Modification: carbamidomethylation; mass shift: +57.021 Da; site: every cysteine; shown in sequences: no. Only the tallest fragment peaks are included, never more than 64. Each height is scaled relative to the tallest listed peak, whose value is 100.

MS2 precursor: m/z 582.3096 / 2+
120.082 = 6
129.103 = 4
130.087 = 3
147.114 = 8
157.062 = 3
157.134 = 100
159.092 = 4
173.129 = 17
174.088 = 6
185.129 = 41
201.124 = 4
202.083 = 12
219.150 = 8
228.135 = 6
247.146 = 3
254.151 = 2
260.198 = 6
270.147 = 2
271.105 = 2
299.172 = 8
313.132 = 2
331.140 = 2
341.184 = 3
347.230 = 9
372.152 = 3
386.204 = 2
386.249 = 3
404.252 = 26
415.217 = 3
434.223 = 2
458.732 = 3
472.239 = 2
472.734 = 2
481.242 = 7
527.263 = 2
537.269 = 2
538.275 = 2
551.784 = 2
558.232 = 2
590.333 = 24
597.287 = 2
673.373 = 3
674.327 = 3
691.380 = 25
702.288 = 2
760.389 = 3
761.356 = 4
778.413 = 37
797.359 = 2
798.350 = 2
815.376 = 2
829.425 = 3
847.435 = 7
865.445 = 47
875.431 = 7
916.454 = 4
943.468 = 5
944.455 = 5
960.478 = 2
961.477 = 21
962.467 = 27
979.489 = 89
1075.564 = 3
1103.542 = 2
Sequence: ALNSSTWGSLK
Certainty: very high, 99%
Not ruled out: none close
PTMs: none | Calculated monoisotopic mass: 1162.5982 Da | Mass error: +5.5 ppm | Intensity explained: 84% | Bonds covered: 9 of 10
Assignments:
- 129.10: y1-H2O
- 130.09: y1-NH3
- 147.11: y1
- 157.13: a2
- 159.09: Imm-W
- 173.13: int. SL-CO
- 174.09: int. NS-CO
- 185.13: b2
- 201.12: int. SL
- 202.08: int. NS
- 228.14: int. LN
- 260.20: y2
- 299.17: b3
- 313.13: int. WGS-H2O
- 331.14: int. WGS
- 347.23: y3
- 386.20: b4
- 404.25: y4
- 481.24: y9-H2O++
- 538.28: y10-NH3++
- 590.33: y5
- 673.37: y6-H2O
- 691.38: y6
- 778.41: y7
- 847.44: y8-H2O
- 865.45: y8
- 961.48: y9-H2O
- 962.47: y9-NH3
- 979.49: y9

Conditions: The sample is from Homo sapiens. Ions fragmented via HCD.